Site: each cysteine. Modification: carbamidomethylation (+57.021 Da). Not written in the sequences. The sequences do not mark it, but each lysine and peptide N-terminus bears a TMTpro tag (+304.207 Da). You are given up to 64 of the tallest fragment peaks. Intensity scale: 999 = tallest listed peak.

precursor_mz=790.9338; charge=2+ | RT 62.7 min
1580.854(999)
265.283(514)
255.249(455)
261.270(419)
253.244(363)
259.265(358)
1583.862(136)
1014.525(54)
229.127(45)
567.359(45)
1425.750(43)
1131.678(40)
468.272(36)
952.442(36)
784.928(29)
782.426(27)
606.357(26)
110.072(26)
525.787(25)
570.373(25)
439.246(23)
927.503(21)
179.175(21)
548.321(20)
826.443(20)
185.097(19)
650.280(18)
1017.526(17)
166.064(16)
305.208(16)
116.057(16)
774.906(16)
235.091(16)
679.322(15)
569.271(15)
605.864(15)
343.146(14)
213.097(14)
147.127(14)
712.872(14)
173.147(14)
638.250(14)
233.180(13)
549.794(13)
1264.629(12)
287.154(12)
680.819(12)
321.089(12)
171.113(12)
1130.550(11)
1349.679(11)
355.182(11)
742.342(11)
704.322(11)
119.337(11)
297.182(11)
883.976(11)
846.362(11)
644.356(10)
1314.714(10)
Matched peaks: 826.443 [y4], 1014.525 [y6 +ST], 1130.550 [b7], 782.426 [p-NH3^2], 1580.854 [p]
Top hit: YVSTTNCK
Probability correct: 0.90
Runners-up: nothing close
Modifications: only the fixed ones; Theoretical neutral mass: 1579.8525 Da; Explained intensity: 26%; Backbone bonds with an ion: 3 of 7; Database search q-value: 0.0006; Measured neutral mass: 1579.853 Da; Order not fixed by the main ion series: Y1-V2, S3-T4, T5-C7

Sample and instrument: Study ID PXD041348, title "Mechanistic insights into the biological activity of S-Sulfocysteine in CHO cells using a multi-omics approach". The sample is from Cricetulus griseus. Recorded for this sample: run type: fraction series; strain: CHO-K1 GS; material: cells; extract: tryptic peptides, high pH reversed-phase fraction; fraction: fraction 3. Proteins were proteolysed with trypsin. The instrument was timsTOF Pro.